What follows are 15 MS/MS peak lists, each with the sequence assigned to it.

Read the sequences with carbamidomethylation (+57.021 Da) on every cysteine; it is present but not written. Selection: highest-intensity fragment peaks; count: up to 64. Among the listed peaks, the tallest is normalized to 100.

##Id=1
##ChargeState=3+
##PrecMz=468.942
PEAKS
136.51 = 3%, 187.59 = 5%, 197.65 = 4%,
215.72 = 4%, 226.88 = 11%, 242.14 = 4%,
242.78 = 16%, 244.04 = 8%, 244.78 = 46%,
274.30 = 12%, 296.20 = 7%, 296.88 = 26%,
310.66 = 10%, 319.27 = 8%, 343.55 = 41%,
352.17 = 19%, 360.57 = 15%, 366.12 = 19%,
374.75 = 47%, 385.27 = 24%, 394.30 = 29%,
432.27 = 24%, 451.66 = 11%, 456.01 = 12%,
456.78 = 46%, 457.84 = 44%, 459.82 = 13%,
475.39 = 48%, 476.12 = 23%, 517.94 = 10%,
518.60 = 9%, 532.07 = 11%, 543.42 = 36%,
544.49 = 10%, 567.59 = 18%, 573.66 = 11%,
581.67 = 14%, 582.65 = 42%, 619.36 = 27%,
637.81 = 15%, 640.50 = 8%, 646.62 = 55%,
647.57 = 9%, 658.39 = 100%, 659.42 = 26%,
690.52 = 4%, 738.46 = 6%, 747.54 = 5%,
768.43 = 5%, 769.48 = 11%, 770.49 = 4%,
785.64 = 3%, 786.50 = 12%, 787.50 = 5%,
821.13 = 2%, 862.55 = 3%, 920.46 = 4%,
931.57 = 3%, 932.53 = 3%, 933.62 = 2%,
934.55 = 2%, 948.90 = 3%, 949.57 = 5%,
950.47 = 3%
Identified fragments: 543.42 -> y5; 658.39 -> y6; 582.65 -> y10++; 646.62 -> y11++; 310.66 -> b5++; 747.54 -> b6; 581.67 -> b10++; 637.81 -> y11-H2O++; 343.55 -> y3 or b3; 456.78 -> y4 or b4; 475.39 -> y8++ or b8++; 532.07 -> y9++ or b9++; 136.51 -> immonium Y; 544.49 -> y5 iso1; 659.42 -> y6 iso1
Candidate peptides: {"LKTLYQDSIVPK": "99%"}
Modifications: none
Bond coverage: 6 of 11
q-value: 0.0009

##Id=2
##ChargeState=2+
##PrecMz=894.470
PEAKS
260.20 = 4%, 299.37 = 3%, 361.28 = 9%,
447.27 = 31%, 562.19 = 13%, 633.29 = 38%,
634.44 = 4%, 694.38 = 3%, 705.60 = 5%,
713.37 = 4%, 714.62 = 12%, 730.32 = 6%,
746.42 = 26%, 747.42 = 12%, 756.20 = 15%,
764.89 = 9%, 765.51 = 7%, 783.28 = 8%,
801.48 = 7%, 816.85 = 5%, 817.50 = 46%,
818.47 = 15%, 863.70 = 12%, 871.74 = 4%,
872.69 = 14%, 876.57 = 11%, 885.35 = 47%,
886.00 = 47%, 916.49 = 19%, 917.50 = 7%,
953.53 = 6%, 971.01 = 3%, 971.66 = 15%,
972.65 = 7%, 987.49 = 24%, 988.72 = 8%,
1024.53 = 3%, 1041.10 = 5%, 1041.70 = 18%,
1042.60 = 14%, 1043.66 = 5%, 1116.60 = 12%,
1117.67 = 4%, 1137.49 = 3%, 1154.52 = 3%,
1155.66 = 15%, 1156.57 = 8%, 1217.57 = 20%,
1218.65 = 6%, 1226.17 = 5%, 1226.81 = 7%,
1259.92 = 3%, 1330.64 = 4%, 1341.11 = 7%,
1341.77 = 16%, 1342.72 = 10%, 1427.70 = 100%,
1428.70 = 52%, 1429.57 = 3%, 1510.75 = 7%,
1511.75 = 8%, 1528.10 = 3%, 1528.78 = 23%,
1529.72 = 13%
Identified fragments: 447.27 -> y4; 562.19 -> y5; 633.29 -> y6; 746.42 -> y7; 817.50 -> y8; 916.49 -> y9; 987.49 -> y10; 1116.60 -> y11; 1217.57 -> y12; 1330.64 -> y13; 1427.70 -> y14; 714.62 -> y14++; 1528.78 -> y15; 764.89 -> y15++; 260.20 -> b2; 361.28 -> b3; 801.48 -> b7; 971.66 -> b9; 1042.60 -> b10; 1155.66 -> b11; 1226.81 -> b12; 1341.77 -> b13; 1510.75 -> y15-H2O; 1511.75 -> y15-NH3; 783.28 -> b7-H2O; 953.53 -> b9-H2O; 1024.53 -> b10-H2O; 885.35 -> parent-H2O++; 634.44 -> y6 iso1; 747.42 -> y7 iso1; 818.47 -> y8 iso1; 917.50 -> y9 iso1; 972.65 -> b9 iso1; 1043.66 -> b10 iso1; 1117.67 -> y11 iso1; 1156.57 -> b11 iso1; 1218.65 -> y12 iso1; 1342.72 -> b13 iso1; 1529.72 -> y15 iso1
Candidate peptides: {"MKTPLTEAVALADSQGR": "99%"}
Modifications: none
Bond coverage: 12 of 16
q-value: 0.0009

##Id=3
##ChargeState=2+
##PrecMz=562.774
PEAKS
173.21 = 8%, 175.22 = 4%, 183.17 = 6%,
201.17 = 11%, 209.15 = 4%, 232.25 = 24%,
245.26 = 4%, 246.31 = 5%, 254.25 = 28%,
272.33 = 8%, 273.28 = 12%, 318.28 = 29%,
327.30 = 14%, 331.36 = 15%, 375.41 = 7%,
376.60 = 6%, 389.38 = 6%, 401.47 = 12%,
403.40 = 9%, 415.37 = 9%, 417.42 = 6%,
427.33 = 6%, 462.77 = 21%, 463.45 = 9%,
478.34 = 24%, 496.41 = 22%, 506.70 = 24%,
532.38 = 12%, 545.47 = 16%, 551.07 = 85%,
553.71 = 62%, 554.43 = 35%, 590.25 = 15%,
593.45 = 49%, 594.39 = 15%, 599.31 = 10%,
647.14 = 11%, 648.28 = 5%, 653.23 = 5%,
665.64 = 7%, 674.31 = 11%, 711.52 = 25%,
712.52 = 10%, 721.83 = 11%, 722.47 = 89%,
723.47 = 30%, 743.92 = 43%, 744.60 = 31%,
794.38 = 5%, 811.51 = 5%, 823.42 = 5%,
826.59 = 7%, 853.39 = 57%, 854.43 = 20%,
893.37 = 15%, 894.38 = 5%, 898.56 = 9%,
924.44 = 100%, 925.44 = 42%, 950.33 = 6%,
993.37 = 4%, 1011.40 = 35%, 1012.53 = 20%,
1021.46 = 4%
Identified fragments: 175.22 -> y1; 232.25 -> y2; 331.36 -> y3; 478.34 -> y4; 593.45 -> y5; 722.47 -> y6; 853.39 -> y7; 427.33 -> y7++; 924.44 -> y8; 462.77 -> y8++; 1011.40 -> y9; 201.17 -> b2; 272.33 -> b3; 403.40 -> b4; 532.38 -> b5; 647.14 -> b6; 794.38 -> b7; 893.37 -> b8; 950.33 -> b9; 993.37 -> y9-H2O; 183.17 -> b2-H2O; 254.25 -> b3-H2O; 173.21 -> a2; 375.41 -> a4; 553.71 -> parent-H2O++; 594.39 -> y5 iso1; 648.28 -> b6 iso1; 723.47 -> y6 iso1; 854.43 -> y7 iso1; 894.38 -> b8 iso1; 925.44 -> y8 iso1; 1012.53 -> y9 iso1
Candidate peptides: {"ISAMEDFVGR": "99%"}
Modifications: none
Bond coverage: 9 of 9
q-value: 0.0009

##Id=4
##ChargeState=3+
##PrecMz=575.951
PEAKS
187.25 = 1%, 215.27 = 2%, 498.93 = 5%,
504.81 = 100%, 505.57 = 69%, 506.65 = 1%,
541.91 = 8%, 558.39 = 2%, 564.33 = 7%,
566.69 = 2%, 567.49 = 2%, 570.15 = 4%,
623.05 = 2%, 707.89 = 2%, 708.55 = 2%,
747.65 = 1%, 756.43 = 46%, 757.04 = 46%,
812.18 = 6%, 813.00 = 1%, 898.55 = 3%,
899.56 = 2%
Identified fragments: 558.39 -> y8++; 623.05 -> y9++; 707.89 -> y11++; 756.43 -> y12++; 504.81 -> y12+++; 215.27 -> b2; 570.15 -> parent-H2O+++
Candidate peptides: {"ITPGIECHTHEYIR": "90%"}
Modifications: only the fixed ones
Bond coverage: 4 of 13
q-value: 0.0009

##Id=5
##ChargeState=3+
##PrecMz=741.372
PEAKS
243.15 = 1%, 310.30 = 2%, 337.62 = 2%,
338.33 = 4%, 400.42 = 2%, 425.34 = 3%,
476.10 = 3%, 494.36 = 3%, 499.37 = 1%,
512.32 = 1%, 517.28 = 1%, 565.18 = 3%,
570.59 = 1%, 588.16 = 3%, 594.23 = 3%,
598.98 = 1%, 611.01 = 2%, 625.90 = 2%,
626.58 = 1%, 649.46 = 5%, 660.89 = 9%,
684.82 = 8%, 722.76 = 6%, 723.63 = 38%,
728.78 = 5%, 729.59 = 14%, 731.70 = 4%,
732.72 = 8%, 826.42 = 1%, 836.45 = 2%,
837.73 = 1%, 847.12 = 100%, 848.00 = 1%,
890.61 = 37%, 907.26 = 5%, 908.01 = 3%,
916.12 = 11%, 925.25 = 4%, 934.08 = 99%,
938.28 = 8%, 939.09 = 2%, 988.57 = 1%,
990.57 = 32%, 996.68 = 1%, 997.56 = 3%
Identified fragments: 649.46 -> y11++; 684.82 -> y12++; 847.12 -> y15++; 890.61 -> y16++; 594.23 -> y16+++; 934.08 -> y17++; 990.57 -> y18++; 660.89 -> y18+++; 338.33 -> b3-H2O; 425.34 -> b4-H2O
Candidate peptides: {"ELISSPQVATYDQKPEMSAK": "90%"}
Modifications: none
Bond coverage: 6 of 19
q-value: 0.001

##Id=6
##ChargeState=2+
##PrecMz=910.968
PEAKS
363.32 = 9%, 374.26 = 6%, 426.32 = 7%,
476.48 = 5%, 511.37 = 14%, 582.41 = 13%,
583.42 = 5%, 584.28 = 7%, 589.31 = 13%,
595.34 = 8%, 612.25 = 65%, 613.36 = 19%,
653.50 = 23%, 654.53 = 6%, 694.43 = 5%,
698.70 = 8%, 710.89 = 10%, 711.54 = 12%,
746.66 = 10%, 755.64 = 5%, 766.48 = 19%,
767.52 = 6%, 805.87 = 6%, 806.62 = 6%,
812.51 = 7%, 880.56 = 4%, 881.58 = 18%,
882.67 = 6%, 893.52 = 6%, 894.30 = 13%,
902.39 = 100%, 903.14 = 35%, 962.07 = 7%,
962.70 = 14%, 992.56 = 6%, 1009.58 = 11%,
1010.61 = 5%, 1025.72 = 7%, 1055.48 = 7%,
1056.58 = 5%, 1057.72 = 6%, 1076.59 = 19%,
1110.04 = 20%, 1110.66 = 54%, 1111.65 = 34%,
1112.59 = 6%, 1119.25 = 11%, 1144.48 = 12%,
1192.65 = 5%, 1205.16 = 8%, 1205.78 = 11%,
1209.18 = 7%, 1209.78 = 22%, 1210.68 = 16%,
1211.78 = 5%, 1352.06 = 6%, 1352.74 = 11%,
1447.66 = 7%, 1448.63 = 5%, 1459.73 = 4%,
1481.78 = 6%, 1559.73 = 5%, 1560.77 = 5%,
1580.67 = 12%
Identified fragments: 374.26 -> y3; 511.37 -> y4; 582.41 -> y5; 653.50 -> y6; 766.48 -> y7; 881.58 -> y8; 1009.58 -> y9; 1110.66 -> y10; 1209.78 -> y11; 698.70 -> y12++; 755.64 -> y13++; 426.32 -> b4; 612.25 -> b5; 711.54 -> b6; 812.51 -> b7; 1055.48 -> b9; 1447.66 -> b13; 1560.77 -> b14; 992.56 -> y9-NH3; 1192.65 -> y11-NH3; 746.66 -> y13-H2O++; 595.34 -> b5-NH3; 694.43 -> b6-NH3; 584.28 -> a5; 902.39 -> parent-H2O++; 583.42 -> y5 iso1; 613.36 -> b5 iso1; 654.53 -> y6 iso1; 767.52 -> y7 iso1; 882.67 -> y8 iso1; 1010.61 -> y9 iso1; 1056.58 -> b9 iso1; 1111.65 -> y10 iso1; 1210.68 -> y11 iso1; 1448.63 -> b13 iso1
Candidate peptides: {"[-17.0265]-QVTNWVTQDIAAHLNK": "99%"}
Modifications: cyclisation to pyroglutamate on the N-terminus
Bond coverage: 12 of 15
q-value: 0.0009

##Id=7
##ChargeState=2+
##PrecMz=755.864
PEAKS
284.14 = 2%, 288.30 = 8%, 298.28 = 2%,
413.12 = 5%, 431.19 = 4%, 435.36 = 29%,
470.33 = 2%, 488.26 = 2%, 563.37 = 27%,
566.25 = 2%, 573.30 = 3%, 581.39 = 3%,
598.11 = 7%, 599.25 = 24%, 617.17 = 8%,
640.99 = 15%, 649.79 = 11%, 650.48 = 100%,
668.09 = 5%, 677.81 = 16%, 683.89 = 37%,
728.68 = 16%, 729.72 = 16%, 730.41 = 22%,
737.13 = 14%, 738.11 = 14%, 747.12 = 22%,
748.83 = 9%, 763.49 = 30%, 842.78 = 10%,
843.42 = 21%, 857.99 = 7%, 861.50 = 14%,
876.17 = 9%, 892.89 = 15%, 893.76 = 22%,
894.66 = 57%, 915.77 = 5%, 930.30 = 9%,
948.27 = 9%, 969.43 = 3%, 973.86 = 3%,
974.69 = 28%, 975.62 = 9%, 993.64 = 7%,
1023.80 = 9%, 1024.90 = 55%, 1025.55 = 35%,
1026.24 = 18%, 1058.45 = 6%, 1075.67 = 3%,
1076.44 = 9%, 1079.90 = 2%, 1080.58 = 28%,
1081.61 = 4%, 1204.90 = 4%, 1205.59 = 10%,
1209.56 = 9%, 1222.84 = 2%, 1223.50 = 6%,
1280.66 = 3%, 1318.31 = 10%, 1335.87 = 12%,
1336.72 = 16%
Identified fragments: 288.30 -> y2; 435.36 -> y3; 563.37 -> y4; 650.48 -> y5; 763.49 -> y6; 894.66 -> y7; 1080.58 -> y9; 1209.56 -> y10; 1280.66 -> y11; 640.99 -> y11++; 431.19 -> b4; 488.26 -> b5; 861.50 -> b8; 1076.44 -> b10; 1223.50 -> b11; 1336.72 -> b12; 284.14 -> b3-H2O; 413.12 -> b4-H2O; 470.33 -> b5-H2O; 599.25 -> b6-H2O; 730.41 -> b7-H2O; 843.42 -> b8-H2O; 1058.45 -> b10-H2O; 1205.59 -> b11-H2O; 747.12 -> parent-H2O++; 1081.61 -> y9 iso1
Candidate peptides: {"ETAEGEMISQFIR": "99%"}
Modifications: none
Bond coverage: 11 of 12
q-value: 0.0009

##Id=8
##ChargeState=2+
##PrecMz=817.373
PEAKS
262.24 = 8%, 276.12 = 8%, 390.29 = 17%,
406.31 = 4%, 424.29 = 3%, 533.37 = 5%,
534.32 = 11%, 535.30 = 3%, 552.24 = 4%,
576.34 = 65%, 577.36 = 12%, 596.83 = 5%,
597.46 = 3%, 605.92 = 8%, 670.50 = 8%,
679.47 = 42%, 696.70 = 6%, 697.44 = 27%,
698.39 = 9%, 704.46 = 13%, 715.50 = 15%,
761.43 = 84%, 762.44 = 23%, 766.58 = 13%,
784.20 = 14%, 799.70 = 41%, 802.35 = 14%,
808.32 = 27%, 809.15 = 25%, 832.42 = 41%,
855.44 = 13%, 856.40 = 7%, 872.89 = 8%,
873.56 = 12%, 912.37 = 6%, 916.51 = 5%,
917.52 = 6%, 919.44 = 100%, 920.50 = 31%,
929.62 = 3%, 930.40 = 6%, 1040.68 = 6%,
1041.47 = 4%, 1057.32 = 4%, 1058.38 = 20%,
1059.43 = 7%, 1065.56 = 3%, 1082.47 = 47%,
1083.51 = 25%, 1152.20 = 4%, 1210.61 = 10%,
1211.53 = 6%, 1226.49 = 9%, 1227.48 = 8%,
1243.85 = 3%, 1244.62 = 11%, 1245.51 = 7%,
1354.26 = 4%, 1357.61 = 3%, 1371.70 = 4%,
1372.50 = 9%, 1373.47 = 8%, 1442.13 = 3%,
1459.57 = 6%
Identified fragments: 262.24 -> y2; 390.29 -> y3; 576.34 -> y4; 704.46 -> y5; 761.43 -> y6; 832.42 -> y7; 919.44 -> y8; 1082.47 -> y9; 1210.61 -> y10; 605.92 -> y10++; 1357.61 -> y11; 679.47 -> y11++; 424.29 -> b3; 552.24 -> b4; 715.50 -> b5; 802.35 -> b6; 873.56 -> b7; 930.40 -> b8; 1058.38 -> b9; 1244.62 -> b10; 1372.50 -> b11; 1459.57 -> b12; 1065.56 -> y9-NH3; 596.83 -> y10-H2O++; 406.31 -> b3-H2O; 534.32 -> b4-H2O; 697.44 -> b5-H2O; 855.44 -> b7-H2O; 912.37 -> b8-H2O; 1226.49 -> b10-H2O; 808.32 -> parent-H2O++; 577.36 -> y4 iso1; 762.44 -> y6 iso1; 920.50 -> y8 iso1; 1059.43 -> b9 iso1; 1083.51 -> y9 iso1; 1211.53 -> y10 iso1; 1245.51 -> b10 iso1; 1373.47 -> b11 iso1
Candidate peptides: {"EFFQYSAGQWQSR": "99%"}
Modifications: none
Bond coverage: 11 of 12
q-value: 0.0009

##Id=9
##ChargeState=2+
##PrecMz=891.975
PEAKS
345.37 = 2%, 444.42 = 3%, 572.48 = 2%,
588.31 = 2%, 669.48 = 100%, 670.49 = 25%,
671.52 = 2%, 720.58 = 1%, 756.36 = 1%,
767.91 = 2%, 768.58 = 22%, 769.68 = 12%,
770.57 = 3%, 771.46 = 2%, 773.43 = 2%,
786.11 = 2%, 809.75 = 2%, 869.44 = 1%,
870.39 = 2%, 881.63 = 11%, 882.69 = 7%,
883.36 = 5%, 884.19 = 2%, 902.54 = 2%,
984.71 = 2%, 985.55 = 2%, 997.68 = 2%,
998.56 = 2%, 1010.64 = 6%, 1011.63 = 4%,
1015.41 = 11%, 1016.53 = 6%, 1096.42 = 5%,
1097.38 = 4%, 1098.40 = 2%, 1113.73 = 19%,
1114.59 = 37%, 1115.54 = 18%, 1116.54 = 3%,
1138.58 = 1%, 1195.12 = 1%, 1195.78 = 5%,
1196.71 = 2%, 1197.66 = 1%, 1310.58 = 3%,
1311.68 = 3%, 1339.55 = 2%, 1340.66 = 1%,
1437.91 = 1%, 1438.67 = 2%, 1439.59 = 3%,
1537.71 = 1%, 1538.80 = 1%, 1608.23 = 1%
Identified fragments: 345.37 -> y3; 444.42 -> y4; 572.48 -> y6; 669.48 -> y7; 768.58 -> y8; 881.63 -> y9; 1010.64 -> y10; 1195.78 -> y12; 1310.58 -> y13; 1439.59 -> y14; 773.43 -> b7; 902.54 -> b8; 1015.41 -> b9; 1114.59 -> b10; 1339.55 -> b13; 1438.67 -> b14; 998.56 -> b9-NH3; 1096.42 -> b10-H2O; 670.49 -> y7 iso1; 769.68 -> y8 iso1; 882.69 -> y9 iso1; 1011.63 -> y10 iso1; 1016.53 -> b9 iso1; 1097.38 -> b10-H2O iso1; 1115.54 -> b10 iso1; 1196.71 -> y12 iso1; 1340.66 -> b13 iso1
Candidate peptides: {"LMVEDGQEIVPGAVVAR": "99%"}
Modifications: none
Bond coverage: 10 of 16
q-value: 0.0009

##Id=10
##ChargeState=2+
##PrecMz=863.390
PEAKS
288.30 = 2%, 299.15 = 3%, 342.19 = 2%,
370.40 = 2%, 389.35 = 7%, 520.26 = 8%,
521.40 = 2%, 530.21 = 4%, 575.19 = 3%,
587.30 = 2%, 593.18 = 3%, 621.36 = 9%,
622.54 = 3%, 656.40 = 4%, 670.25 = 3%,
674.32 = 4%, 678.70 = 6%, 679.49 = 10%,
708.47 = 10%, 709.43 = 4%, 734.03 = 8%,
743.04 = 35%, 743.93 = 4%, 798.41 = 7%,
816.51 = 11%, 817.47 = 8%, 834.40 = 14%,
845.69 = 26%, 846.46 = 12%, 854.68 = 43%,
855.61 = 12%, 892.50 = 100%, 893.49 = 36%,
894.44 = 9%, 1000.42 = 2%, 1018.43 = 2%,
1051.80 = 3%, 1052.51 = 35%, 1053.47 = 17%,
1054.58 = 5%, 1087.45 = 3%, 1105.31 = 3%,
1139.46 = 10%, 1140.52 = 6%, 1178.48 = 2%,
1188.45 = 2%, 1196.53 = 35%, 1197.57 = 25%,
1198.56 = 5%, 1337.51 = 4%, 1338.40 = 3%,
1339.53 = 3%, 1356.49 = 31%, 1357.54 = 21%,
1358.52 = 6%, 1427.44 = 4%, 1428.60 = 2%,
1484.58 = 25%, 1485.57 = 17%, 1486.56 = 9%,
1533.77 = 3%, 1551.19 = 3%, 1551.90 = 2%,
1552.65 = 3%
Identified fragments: 288.30 -> y2; 389.35 -> y3; 520.26 -> y4; 621.36 -> y5; 708.47 -> y6; 892.50 -> y8; 1052.51 -> y9; 1139.46 -> y10; 1196.53 -> y11; 1356.49 -> y12; 678.70 -> y12++; 1484.58 -> y14; 743.04 -> y14++; 299.15 -> b3; 530.21 -> b5; 587.30 -> b6; 674.32 -> b7; 834.40 -> b8; 1018.43 -> b10; 1105.31 -> b11; 1337.51 -> b13; 734.03 -> y14-H2O++; 656.40 -> b7-H2O; 1000.42 -> b10-H2O; 1087.45 -> b11-H2O; 1188.45 -> b12-H2O; 1533.77 -> b15-H2O; 342.19 -> a4; 854.68 -> parent-H2O++; 521.40 -> y4 iso1; 622.54 -> y5 iso1; 709.43 -> y6 iso1; 893.49 -> y8 iso1; 1053.47 -> y9 iso1; 1140.52 -> y10 iso1; 1197.57 -> y11 iso1; 1338.40 -> b13 iso1; 1357.54 -> y12 iso1; 1485.57 -> y14 iso1
Candidate peptides: {"LQGACGSCPSSTMTLR": "99%"}
Modifications: only the fixed ones
Bond coverage: 12 of 15
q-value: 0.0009

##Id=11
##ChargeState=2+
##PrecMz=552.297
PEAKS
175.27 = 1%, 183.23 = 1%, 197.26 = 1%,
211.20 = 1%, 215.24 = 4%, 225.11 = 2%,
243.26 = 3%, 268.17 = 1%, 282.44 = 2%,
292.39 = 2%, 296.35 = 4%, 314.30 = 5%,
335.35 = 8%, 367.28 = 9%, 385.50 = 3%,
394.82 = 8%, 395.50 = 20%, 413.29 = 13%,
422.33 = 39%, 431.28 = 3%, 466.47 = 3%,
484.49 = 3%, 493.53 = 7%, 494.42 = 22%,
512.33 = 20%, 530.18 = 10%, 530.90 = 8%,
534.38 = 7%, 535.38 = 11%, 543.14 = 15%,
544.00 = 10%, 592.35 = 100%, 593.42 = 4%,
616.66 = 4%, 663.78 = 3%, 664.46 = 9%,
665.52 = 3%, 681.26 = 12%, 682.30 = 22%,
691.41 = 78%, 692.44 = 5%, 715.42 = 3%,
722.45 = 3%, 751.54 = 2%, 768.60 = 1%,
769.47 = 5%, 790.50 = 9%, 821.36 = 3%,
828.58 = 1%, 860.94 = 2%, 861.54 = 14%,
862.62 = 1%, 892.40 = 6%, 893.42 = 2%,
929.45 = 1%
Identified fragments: 335.35 -> y2; 422.33 -> y3; 535.38 -> y4; 592.35 -> y5; 691.41 -> y6; 790.50 -> y7; 861.54 -> y8; 431.28 -> y8++; 243.26 -> b2; 314.30 -> b3; 413.29 -> b4; 512.33 -> b5; 769.47 -> b8; 296.35 -> b3-H2O; 494.42 -> b5-H2O; 664.46 -> b7-H2O; 215.24 -> a2; 543.14 -> parent-H2O++; 593.42 -> y5 iso1; 665.52 -> b7-H2O iso1; 692.44 -> y6 iso1; 862.62 -> y8 iso1
Candidate peptides: {"EIAVVGLSCR": "99%"}
Modifications: only the fixed ones
Bond coverage: 7 of 9
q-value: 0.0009

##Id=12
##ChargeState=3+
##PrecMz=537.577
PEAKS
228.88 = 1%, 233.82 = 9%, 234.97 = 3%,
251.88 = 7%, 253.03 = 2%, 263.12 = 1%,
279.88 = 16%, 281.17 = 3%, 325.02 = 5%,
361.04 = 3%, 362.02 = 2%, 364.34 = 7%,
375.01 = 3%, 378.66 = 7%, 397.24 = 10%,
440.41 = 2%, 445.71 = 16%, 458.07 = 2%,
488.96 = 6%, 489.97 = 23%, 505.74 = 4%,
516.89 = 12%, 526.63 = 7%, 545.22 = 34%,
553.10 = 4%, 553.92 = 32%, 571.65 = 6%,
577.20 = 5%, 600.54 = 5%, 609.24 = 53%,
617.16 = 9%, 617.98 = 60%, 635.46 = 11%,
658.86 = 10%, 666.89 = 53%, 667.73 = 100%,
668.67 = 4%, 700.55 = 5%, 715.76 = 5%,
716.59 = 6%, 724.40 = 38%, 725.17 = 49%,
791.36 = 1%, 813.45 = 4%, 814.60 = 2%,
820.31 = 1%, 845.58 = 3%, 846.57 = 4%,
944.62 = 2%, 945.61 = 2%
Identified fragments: 791.36 -> y6; 666.89 -> y10++; 724.40 -> y11++; 820.31 -> b6; 617.16 -> y9++ or b5-NH3
Candidate peptides: {"YDVQQWANHM[+15.9949]FR": "99%"}
Modifications: oxidation on M10
Bond coverage: 3 of 11
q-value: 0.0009

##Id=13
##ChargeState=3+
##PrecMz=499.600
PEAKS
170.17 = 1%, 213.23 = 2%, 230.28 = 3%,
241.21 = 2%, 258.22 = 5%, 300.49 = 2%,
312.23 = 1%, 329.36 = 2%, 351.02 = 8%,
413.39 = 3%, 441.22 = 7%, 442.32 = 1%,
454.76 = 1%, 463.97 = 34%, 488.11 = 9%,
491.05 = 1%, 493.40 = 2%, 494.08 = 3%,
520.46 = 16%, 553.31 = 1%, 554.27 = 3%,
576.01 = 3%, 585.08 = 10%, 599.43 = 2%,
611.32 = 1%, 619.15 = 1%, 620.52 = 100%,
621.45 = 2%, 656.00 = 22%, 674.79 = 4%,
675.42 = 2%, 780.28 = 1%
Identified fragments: 300.49 -> y5++; 351.02 -> y6++; 463.97 -> y8++; 520.46 -> y9++; 585.08 -> y10++; 620.52 -> y11++; 656.00 -> y12++; 258.22 -> b2; 413.39 -> y3-H2O; 576.01 -> y10-H2O++; 230.28 -> a2
Candidate peptides: {"WAAELPETPAQKR": "99%"}
Modifications: none
Bond coverage: 7 of 12
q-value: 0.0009

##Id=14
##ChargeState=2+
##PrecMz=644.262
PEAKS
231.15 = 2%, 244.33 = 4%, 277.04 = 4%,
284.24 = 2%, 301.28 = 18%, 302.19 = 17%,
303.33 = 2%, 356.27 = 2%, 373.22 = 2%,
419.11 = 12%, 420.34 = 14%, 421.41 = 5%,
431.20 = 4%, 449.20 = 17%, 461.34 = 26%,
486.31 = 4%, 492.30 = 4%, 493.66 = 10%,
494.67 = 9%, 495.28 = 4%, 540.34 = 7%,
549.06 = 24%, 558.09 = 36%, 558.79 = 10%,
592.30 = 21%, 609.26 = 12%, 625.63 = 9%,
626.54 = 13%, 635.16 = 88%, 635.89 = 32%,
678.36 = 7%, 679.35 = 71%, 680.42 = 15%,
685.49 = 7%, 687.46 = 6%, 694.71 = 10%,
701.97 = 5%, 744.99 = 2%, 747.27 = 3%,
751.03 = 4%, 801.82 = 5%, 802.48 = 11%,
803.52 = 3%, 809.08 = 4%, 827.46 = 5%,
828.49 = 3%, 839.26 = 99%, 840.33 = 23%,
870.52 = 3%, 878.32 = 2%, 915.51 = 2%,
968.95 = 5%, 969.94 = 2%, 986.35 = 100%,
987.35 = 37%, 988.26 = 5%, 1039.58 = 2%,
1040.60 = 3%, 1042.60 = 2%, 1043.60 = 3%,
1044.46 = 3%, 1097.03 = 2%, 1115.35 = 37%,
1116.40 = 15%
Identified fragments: 244.33 -> y2; 301.28 -> y3; 461.34 -> y4; 592.30 -> y5; 679.35 -> y6; 839.26 -> y7; 420.34 -> y7++; 986.35 -> y8; 493.66 -> y8++; 1115.35 -> y9; 558.09 -> y9++; 302.19 -> b3; 449.20 -> b4; 609.26 -> b5; 827.46 -> b7; 1044.46 -> b9; 431.20 -> b4-H2O; 678.36 -> b6-H2O; 635.16 -> parent-H2O++; 680.42 -> y6 iso1; 828.49 -> b7 iso1; 840.33 -> y7 iso1; 1116.40 -> y9 iso1
Candidate peptides: {"TAEFCSMCGPK": "99%"}
Modifications: only the fixed ones
Bond coverage: 8 of 10
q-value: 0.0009

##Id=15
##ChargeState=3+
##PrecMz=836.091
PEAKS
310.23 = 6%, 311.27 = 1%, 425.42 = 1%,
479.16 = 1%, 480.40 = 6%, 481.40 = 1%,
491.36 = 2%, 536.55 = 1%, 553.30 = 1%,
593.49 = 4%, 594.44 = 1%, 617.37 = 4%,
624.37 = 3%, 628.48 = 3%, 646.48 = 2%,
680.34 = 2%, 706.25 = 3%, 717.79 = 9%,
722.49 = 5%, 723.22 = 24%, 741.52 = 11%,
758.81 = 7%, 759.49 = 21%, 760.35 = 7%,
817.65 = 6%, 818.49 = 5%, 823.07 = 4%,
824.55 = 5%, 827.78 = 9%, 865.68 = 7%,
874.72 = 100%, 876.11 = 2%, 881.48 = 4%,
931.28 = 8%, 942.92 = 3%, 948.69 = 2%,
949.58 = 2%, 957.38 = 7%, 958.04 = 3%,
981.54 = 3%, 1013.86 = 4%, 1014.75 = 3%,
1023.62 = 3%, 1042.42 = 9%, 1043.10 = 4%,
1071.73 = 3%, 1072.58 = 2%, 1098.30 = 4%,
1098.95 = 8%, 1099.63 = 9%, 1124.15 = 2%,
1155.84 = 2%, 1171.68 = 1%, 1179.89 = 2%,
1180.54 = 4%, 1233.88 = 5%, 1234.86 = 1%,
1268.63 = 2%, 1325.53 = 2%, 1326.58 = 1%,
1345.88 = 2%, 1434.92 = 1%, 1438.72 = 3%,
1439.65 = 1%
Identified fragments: 310.23 -> y2; 480.40 -> y4; 593.49 -> y5; 981.54 -> y8; 1434.92 -> y12; 717.79 -> y12++; 874.72 -> y15++; 931.28 -> y16++; 759.49 -> b8; 1042.42 -> b20++; 628.48 -> b7-H2O; 741.52 -> b8-H2O; 827.78 -> b16-H2O++; 948.69 -> b18-H2O++; 481.40 -> y4 iso1; 594.44 -> y5 iso1; 760.35 -> b8 iso1
Candidate peptides: {"LEAGGSMLPDTPENLM[+15.9949]QIIGIYK": "90%"}
Modifications: oxidation on M16
Bond coverage: 8 of 22
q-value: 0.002

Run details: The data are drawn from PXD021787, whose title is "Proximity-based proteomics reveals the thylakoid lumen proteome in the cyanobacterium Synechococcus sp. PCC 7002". Species in the dataset: Synechococcus sp. and Picosynechococcus sp. PCC 7002. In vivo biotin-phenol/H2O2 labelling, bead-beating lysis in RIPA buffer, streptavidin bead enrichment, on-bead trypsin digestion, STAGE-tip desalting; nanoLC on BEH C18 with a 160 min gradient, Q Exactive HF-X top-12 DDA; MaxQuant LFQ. The proteins had been digested by trypsin. Acquired on Q Exactive HF-X. Low-resolution MS/MS; allow 0.5 m/z on fragment masses.